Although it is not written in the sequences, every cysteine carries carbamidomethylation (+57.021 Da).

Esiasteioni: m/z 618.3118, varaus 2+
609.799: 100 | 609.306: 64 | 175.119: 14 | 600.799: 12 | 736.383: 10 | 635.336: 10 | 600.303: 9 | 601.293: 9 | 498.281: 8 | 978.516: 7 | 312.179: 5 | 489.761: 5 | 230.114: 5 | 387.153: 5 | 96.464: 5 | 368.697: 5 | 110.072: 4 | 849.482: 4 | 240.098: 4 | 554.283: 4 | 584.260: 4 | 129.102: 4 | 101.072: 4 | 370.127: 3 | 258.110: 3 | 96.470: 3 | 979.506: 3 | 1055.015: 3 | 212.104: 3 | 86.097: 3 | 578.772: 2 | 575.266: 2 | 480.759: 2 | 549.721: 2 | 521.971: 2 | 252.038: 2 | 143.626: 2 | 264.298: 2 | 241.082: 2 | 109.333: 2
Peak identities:
175.119,y1 +R
312.179,y2 +H
498.281,y4 +SV
635.336,y5 +H
736.383,y6 +T
368.697,y6++
849.482,y7 +L
978.516,y8 +E
489.761,y8++
554.283,y9++ +E
258.110,b2 +QE
387.153,b3 +E
480.759,y8-H2O++
240.098,b2-H2O
241.082,b2-NH3
370.127,b3-NH3
584.260,b5-NH3
101.072,a1
230.114,a2
609.306,precursor-H2O++
609.799,precursor-NH3++
86.097,imm. L/I
110.072,imm. H
Likeliest peptide: QEELTHSVHR, 99%
Chemical formula: C51H82N18O18
Calculated mass: 1234.6054 Da
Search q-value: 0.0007
Source protein: Vinculin (WBGene00276993, A0A2A6BYP4)
Organism: Pristionchus pacificus

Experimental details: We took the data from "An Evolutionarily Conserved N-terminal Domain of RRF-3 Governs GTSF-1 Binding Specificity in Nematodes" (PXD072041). Species listed for the study: Caenorhabditis briggsae and Pristionchus pacificus. Sample conditions: material: whole animals (gravid adults); genotype: wild type; treatment: IgG control (rabbit IgG); time: adult; extract: immunoprecipitation. Protease: trypsin. Acquired on Q Exactive Plus with HCD.